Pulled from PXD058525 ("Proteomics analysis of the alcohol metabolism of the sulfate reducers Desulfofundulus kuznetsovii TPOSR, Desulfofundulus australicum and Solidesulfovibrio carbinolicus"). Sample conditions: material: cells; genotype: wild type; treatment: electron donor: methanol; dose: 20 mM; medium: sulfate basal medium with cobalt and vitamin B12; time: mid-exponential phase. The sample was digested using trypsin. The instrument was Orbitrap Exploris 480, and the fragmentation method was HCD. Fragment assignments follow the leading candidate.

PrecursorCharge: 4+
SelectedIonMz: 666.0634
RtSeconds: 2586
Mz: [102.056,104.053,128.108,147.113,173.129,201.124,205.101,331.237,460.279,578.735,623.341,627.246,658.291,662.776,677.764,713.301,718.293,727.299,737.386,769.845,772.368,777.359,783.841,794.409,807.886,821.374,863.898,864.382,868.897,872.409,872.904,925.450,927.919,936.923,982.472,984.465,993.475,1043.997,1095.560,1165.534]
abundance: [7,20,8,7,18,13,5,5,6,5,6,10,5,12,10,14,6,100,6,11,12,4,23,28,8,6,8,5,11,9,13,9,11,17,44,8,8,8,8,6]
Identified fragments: none made
Suggested sequence: unassigned